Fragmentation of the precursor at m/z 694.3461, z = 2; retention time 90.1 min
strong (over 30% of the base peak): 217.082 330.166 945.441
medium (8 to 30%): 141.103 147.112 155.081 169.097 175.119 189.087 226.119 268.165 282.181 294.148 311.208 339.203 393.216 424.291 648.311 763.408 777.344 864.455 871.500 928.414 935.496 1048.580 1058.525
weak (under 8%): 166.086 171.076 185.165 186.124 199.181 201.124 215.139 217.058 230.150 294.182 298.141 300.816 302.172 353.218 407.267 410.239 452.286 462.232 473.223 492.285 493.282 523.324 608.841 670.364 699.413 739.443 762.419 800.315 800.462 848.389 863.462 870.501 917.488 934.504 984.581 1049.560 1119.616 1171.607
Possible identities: {"SELLPAEWNSNK": 0.99}
Modifications: none
Chemical formula: C61H94N16O21
Calculated mass: 1386.6779 Da
Explained intensity: 53%
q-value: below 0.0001
Measured neutral mass: 1386.678 Da
Fragment matches: 217.082 is b2; 945.441 is y8; 330.166 is b3; 169.097 is int(PA); 189.087 is a2; 282.181 is int(LPA); 1058.525 is y9; 141.103 is int(PA-CO); 147.112 is y1; 928.414 is y8-NH3; 777.344 is y6; 648.311 is y5; 848.389 is y7; 462.232 is y4; 302.172 is a3; 1171.607 is y10; 298.141 is int(PAE); 473.223 is y8^2
Apparently also in the isolation window: LGPALATGNVVVM(ox)K [z=2] - 268.165 is b3; 294.148 is y2; 339.203 is b4; 393.216 is y3; 452.286 is b5; 492.285 is y4; 523.324 is b6; 762.419 is y7; 863.462 is y8; 934.504 is y9

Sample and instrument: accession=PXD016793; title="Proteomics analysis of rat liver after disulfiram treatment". The sample under study is from Rattus norvegicus. Experimental condition: strain: Sprague-Dawley; material: liver; treatment: none (standard diet alone); dose: 0 mg/kg body weight; medium: standard diet; time: 12 weeks. Enzymatic digestion was performed using trypsin. MS instrument: Q Exactive | fragmentation: HCD.